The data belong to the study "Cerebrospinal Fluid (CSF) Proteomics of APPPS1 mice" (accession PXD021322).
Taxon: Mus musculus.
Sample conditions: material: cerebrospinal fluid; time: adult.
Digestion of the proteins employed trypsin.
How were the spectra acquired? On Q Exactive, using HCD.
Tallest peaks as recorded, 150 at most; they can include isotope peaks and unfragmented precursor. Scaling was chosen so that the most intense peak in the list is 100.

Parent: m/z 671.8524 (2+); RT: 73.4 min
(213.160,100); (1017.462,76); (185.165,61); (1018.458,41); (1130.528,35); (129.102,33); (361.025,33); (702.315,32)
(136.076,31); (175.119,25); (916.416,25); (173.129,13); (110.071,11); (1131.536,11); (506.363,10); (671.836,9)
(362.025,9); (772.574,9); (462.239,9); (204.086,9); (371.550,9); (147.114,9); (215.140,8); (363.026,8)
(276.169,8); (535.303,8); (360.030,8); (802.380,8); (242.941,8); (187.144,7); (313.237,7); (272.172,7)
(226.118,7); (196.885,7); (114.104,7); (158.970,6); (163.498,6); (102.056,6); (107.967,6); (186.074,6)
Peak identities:
* 175.119 = y1
* 185.165 = a2
* 187.144 = int IT-CO
* 213.160 = b2
* 215.140 = int IT
* 272.172 = y2
* 702.315 = y6
* 916.416 = y8
* 1017.462 = y9
* 1018.458 = y9+i
Putative peptide: VLITDVNDNSPR (confidence 99%)
Modifications: none; Formula: C56H95N17O21; Theoretical neutral mass: 1341.6888 Da; Explained intensity: 53%; Precursor neutral mass: 1341.690 Da